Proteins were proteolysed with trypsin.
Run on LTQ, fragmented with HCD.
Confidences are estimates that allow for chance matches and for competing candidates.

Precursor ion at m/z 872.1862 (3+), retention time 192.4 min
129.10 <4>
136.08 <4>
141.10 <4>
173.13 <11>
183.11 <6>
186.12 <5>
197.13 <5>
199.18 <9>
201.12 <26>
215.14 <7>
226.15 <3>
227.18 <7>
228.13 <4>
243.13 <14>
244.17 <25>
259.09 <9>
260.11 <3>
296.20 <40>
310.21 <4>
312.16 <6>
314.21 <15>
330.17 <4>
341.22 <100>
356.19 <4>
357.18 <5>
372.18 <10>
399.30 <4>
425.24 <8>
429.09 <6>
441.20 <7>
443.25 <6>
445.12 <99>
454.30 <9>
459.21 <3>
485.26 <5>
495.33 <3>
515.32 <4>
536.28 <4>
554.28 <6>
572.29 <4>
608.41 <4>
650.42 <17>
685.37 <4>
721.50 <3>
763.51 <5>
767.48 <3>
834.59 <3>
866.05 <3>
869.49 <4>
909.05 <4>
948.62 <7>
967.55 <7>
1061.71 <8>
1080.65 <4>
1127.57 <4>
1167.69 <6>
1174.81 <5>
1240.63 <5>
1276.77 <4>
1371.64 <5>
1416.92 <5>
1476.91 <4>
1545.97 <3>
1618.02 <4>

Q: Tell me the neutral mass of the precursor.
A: (m/z − 1.00728) × 3 = 2613.537 Da.

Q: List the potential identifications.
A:
* LSLLEELSLAENQLLK(+57.02)LPVLPPK	0.90

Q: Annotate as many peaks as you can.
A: 244.17 is y2, 341.22 is y3, 454.30 is y4, 650.42 is y6, 763.51 is y7, 948.62 is y8, 1061.71 is y9, 909.05 is y16++, 201.12 is b2, 314.21 is b3, 685.37 is b6, 129.10 is y1-H2O, 226.15 is y2-H2O, 183.11 is b2-H2O, 296.20 is b3-H2O, 173.13 is a2, 197.13 is PV internal, 199.18 is LL-CO internal, 215.14 is LE-CO internal, 227.18 is LL internal, 243.13 is LE internal, 259.09 is EE internal, 310.21 is LPV internal, 312.16 is ELS-H2O internal, 330.17 is ELS internal, 356.19 is NQL internal, 443.25 is SLLE internal, 459.21 is EELS internal, 485.26 is LLEE internal, 495.33 is K(+57.02)LPV internal